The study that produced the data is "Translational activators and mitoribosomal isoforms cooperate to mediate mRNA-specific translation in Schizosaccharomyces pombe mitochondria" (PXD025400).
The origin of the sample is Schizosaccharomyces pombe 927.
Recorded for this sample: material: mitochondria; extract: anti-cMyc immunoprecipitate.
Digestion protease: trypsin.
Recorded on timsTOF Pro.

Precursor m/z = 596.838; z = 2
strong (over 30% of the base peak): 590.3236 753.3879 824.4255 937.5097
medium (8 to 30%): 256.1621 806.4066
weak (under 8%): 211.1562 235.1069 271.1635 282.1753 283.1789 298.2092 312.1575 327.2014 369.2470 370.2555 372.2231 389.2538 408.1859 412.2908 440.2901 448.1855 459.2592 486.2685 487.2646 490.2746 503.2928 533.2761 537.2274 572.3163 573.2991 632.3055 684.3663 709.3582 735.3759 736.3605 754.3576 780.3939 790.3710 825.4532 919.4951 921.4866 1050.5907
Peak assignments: y7 (824.43) | y6 (753.39) | y8 (937.51) | y5 (590.32) | b3 (256.16) | y7-H2O (806.41) | y9 (1050.59) | y4 (503.29) | b4 (369.25) | y6-H2O (735.38) | y5-NH3 (573.30) | a5 (412.29) | y3-NH3 (372.22) | y4-NH3 (486.27) | y5-H2O (572.32) | int(AY) (235.11) | y8-H2O (919.50) | b5 (440.29) | y6-NH3 (736.36) | y3 (389.25)
Likeliest peptide: AALLAYSNTLR
Confidence: 99%
Mods: none
Bond coverage: 7 of 10
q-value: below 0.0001
Species: Schizosaccharomyces pombe
Neutral mass: 1191.661 Da